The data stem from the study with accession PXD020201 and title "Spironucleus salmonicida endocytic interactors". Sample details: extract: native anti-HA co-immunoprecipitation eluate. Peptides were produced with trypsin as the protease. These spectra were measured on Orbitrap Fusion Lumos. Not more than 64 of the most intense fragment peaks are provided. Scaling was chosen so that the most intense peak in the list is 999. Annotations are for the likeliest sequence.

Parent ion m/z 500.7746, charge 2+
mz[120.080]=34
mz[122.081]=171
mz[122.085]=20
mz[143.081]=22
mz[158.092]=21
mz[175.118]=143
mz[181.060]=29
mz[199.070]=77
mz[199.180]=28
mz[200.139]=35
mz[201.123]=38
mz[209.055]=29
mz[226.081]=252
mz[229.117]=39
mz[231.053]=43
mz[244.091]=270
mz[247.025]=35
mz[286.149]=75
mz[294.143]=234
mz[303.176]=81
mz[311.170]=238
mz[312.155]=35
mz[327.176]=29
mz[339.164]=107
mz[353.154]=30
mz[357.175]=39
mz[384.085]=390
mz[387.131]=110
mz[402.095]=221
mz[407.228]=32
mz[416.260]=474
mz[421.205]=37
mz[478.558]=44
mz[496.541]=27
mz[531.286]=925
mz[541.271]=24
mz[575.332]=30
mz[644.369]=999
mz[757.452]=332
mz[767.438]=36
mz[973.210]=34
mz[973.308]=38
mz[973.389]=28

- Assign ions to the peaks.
  y1-NH3 at 158.092 | y1 at 175.118 | int. LD-CO at 201.123 | b2-H2O at 226.081 | int. LD at 229.117 | b2 at 244.091 | y2-NH3 at 286.149 | y2 at 303.176 | b3-H2O at 339.164 | b3 at 357.175 | y3 at 416.260 | y4 at 531.286 | y5 at 644.369 | y6 at 757.452

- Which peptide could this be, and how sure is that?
  1. ENILDLQR [0.99]